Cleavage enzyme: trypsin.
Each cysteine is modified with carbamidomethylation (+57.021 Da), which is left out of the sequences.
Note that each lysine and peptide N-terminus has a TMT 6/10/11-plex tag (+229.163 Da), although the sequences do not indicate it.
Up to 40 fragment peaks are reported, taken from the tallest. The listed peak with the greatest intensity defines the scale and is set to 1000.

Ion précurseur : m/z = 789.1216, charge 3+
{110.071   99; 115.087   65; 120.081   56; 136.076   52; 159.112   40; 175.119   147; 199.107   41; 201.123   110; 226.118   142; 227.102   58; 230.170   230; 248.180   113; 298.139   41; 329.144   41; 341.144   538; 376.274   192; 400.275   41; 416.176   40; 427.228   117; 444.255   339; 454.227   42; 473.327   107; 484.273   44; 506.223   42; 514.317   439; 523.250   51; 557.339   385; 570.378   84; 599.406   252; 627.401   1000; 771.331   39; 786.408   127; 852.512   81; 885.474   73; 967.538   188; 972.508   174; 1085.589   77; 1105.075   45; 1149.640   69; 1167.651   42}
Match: GLNIPQDISLISVNDIPTAR
Estimated probability: 0.90
Alternative assignments: none found
Modified residues: only the fixed ones | Formula: C101[13C]4H178N27[15N]O33 | Calculated monoisotopic mass: 2364.3216 Da | Backbone bonds with an ion: 13 of 19 | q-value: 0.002 | Neutral mass: 2364.343 Da | Order taken from the database: G1-L2, P5-Q6, I8-S9, N14-D15, P17-A19
Peaks accounted for:
{110.071   99 [none]; 115.087   65 [none]; 120.081   56 [none]; 136.076   52 [none]; 159.112   40 [none]; 175.119   147 [y1]; 199.107   41 [internal PT]; 201.123   110 [internal IS]; 226.118   142 [internal PQ]; 227.102   58 [none]; 230.170   230 [intact tag]; 248.180   113 [none]; 298.139   41 [none]; 329.144   41 [internal VND]; 341.144   538 [internal PQD]; 376.274   192 [none]; 400.275   41 [b2]; 416.176   40 [internal SVND]; 427.228   117 [y4-NH3]; 444.255   339 [y4]; 454.227   42 [internal IPQD]; 473.327   107 [none]; 484.273   44 [none]; 506.223   42 [none]; 514.317   439 [b3]; 523.250   51 [none]; 557.339   385 [y5]; 570.378   84 [none]; 599.406   252 [a4]; 627.401   1000 [b4]; 771.331   39 [none]; 786.408   127 [y7]; 852.512   81 [b6]; 885.474   73 [y8]; 967.538   188 [b7]; 972.508   174 [y9]; 1085.589   77 [y10]; 1105.075   45 [none]; 1149.640   69 [b9-H2O]; 1167.651   42 [b9]}